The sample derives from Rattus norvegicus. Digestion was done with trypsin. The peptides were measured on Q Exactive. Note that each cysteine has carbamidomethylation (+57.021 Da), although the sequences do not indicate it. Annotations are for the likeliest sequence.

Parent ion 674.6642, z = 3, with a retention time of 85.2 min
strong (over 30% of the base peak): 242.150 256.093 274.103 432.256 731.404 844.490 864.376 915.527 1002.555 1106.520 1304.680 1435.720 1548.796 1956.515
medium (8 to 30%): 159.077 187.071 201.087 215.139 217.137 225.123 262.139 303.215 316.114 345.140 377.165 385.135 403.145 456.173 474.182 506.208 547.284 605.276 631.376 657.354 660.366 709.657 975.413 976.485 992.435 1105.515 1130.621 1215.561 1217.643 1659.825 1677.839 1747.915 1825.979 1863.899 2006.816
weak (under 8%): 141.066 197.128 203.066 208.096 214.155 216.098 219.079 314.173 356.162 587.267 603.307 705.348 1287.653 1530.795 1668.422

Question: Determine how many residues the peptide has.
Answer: Length: 19 residues.

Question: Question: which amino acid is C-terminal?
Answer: Lysine, symbol K.

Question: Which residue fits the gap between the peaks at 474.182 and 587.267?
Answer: The gap equals 113.085 and corresponds to leucine or isoleucine (L/I), which has a residue mass of 113.084.

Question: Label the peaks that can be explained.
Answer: 303.215 y2 +RK, 432.256 y3 +E, 547.284 y4 +D, 660.366 y5 +L, 731.404 y6 +A, 844.490 y7 +L, 915.527 y8 +A, 1002.555 y9 +S, 1130.621 y10 +Q, 1217.643 y11 +S, 1304.680 y12 +S, 1435.720 y13 +M, 1548.796 y14 +I, 1677.839 y15 +E, 1863.899 y17 +DA, 159.077 b2 +AS, 274.103 b3 +D, 345.140 b4 +A, 474.182 b5 +E, 587.267 b6 +I, 1287.653 y12-NH3, 1530.795 y14-H2O, 1659.825 y15-H2O, 141.066 b2-H2O, 256.093 b3-H2O, 456.173 b5-H2O, 187.071 internal-DA, 201.087 internal-AE, 203.066 internal-SD, 216.098 internal-SQ, 219.079 internal-MS, 314.173 internal-AEI, 316.114 internal-DAE, 403.145 internal-SDAE

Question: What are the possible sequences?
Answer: ASDAEIMSSQSALALDERK
Confidence: 99%
Alternatives: none close
Likely co-fragmented peptide: LQIQCVVEDDK (2+, m/z 673.83): 242.150 b2, 262.139 y2, 377.165 y3, 506.208 y4, 605.276 y5, 864.376 y7, 992.435 y8, 1105.515 y9